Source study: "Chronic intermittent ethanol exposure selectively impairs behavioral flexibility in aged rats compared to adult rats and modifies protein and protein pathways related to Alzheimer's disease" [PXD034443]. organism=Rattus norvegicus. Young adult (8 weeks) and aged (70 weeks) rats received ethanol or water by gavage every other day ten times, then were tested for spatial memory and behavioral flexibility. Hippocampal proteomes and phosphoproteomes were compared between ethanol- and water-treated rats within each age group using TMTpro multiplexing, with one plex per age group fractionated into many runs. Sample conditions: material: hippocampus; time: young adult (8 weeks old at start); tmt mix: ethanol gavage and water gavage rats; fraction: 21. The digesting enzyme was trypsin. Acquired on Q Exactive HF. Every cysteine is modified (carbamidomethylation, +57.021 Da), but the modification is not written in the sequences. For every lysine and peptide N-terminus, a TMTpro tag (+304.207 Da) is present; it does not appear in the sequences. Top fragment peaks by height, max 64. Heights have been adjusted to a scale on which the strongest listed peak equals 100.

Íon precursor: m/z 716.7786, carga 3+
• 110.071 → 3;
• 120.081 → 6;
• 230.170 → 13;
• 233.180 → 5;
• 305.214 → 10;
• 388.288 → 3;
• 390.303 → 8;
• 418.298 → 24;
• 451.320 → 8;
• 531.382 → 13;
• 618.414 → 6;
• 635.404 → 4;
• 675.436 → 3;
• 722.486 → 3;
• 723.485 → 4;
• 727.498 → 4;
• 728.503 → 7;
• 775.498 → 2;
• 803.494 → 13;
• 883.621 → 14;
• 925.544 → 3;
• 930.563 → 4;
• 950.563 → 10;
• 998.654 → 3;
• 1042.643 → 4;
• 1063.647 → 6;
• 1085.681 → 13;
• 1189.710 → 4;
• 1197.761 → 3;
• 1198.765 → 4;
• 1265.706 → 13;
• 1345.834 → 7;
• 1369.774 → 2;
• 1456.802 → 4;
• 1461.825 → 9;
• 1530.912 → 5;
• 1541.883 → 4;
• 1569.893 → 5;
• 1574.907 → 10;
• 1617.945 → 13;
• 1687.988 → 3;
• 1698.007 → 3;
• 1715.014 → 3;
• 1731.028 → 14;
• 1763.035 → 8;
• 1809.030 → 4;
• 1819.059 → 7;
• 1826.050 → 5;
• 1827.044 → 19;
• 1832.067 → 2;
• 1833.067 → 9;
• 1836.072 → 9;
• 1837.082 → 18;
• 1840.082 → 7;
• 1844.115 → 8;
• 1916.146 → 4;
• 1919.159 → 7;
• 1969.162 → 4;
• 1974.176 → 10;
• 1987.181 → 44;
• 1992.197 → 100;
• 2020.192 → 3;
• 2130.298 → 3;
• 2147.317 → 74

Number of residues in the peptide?
It contains 11 residues.

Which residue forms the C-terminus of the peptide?
K, that is, lysine.

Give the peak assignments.
y1 +K 451.320
y2 +K 883.621
y3 +D 998.654
y4 +S 1085.681
y5 +L 1198.765
y6 +F 1345.834
y8 +GQ 1530.912
y9 +S 1617.945
y10 +I 1731.028
b1 +I 418.298
b2 +I 531.382
b3 +S 618.414
b4 +G 675.436
b5 +Q 803.494
b6 +F 950.563
b7 +L 1063.647
b9 +SD 1265.706
b10 +K 1698.007
a1 390.303
a5 775.498
Imm-F 120.081
cleaved tag 305.214

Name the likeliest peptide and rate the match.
{"IISGQFLSDKK": "high"}